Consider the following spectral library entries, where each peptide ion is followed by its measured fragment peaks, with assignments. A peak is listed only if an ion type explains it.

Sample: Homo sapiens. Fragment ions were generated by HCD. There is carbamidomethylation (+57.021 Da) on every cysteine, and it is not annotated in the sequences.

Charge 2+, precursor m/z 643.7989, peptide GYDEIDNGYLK
102.055,65(E immonium) 129.102,143(y1-H2O)
130.086,63(y1-NH3) 136.076,464(Y immonium)
147.113,155(y1) 193.097,999(a2)
217.082,76(int DE-CO) 221.092,273(b2)
242.186,25(y2-H2O) 245.077,209(int DE)
260.197,111(y2) 279.098,49(int YD)
287.099,48(int DNG) 335.134,34(int NGY)
336.118,217(b3) 358.161,27(int DEI)
400.181,24(int IDNG) 423.260,36(y3)
437.166,25(a4) 450.160,37(int DNGY)
465.159,45(b4) 480.281,70(y4)
594.324,157(y5) 709.351,344(y6)
822.435,245(y7) 933.465,38(y8-H2O)
951.480,154(y8) 1048.492,14(y9-H2O)
1049.483,29(y9-NH3) 1066.505,302(y9)
Confidence in the match: high

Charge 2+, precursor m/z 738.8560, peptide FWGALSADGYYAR
120.082,274(F immonium) 136.077,52(Y immonium)
159.093,173(W immonium) 175.120,83(y1)
242.151,44(int GAL) 244.112,49(int WG)
306.163,400(a2) 315.148,134(int WGA)
334.157,275(b2) 391.180,324(b3)
409.223,44(y3) 434.223,60(a4)
462.217,116(b4) 547.307,58(a5)
575.300,34(b5) 629.310,513(y5)
744.338,146(y6) 815.376,243(y7)
884.396,29(y8-H2O) 902.407,693(y8)
1015.493,422(y9) 1086.531,143(y10)
1125.540,48(y11-H2O) 1143.553,999(y11)
Confidence in the match: high

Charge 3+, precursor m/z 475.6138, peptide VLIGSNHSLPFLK
110.072,111(H immonium) 120.081,309(F immonium)
129.102,340(y1-H2O) 130.086,226(y1-NH3)
147.113,415(y1) 171.113,31(int IG)
185.165,999(a2) 213.160,355(b2)
217.134,63(int PF-CO) 245.128,42(int PF)
260.196,210(y2) 358.212,27(int LPF)
396.165,25(int GSNH) 421.250,71(y7^2)
478.270,36(y8^2) 504.318,302(y4)
521.790,64(y9^2) 541.295,71(y10-H2O^2)
541.791,74(y10-NH3^2) 550.299,395(y10^2)
597.831,38(y11-H2O^2) 598.328,101(y11-NH3^2)
606.841,464(y11^2) 617.394,28(y5)
663.379,90(y12^2) 663.885,118(y12^2 M+1)
704.429,137(y6) 841.496,28(y7)
955.525,24(y8) 1099.593,98(y10)
Confidence in the match: high